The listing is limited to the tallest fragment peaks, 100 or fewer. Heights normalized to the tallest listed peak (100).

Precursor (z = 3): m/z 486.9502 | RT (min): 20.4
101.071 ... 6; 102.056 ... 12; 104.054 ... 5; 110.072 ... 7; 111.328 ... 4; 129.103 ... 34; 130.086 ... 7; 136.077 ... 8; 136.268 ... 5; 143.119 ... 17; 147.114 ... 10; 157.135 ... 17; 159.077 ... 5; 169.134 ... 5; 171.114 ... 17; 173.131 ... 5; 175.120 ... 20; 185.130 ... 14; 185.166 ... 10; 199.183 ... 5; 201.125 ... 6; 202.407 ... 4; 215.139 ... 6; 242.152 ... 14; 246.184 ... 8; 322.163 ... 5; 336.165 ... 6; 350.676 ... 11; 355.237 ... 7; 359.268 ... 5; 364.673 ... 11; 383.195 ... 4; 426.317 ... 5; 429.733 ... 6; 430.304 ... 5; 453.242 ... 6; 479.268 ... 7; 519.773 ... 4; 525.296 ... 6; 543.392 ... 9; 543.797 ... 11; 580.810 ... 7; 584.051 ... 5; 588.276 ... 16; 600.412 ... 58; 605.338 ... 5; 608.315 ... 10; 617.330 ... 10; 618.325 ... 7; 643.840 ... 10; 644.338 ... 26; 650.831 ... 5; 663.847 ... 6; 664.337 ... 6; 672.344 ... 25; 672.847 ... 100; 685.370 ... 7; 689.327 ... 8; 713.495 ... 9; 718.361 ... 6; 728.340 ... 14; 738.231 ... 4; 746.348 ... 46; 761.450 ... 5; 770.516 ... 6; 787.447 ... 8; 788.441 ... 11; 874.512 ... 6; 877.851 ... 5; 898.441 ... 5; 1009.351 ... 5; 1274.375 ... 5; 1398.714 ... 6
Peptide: SRETGGTGIGLALVK
Probability: 0.99
Chemical formula: C62H111N19O21 | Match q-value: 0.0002 | Protein match: histidine kinase (DEACI_1294, A0A8S0WX05) | Position in protein: 418-432 | Residues whose order the peaks leave open: S1-G6
Peak assignments:
| m/z | ion |
|---|---|
| 102.056 | E immonium |
| 129.103 | y1-H2O |
| 130.086 | y1-NH3 |
| 147.114 | y1 |
| 242.152 | internal GLA |
| 246.184 | y2 |
| 336.165 | b7-H2O++ |
| 355.237 | internal IGLA |
| 359.268 | y3 |
| 364.673 | b8-H2O++ |
| 430.304 | y4 |
| 543.392 | y5 |
| 588.276 | b6 |
| 600.412 | y6 |
| 689.327 | b7 |
| 713.495 | y7 |
| 728.340 | b8-H2O |
| 746.348 | b8 |
| 770.516 | y8 |
| 898.441 | b10-H2O |

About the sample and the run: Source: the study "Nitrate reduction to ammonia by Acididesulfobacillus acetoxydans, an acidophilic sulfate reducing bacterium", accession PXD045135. The sample was obtained from Acididesulfobacillus acetoxydans. The sample: strain: DSM 29876; material: cells; medium: anoxic basal medium with glycerol and yeast extract; time: mid-exponential phase; treatment: sulfate as electron acceptor (20 mM sulfate). The peptides come from proteins digested with trypsin. The spectra come from Orbitrap Exploris 480, and fragmentation was by HCD.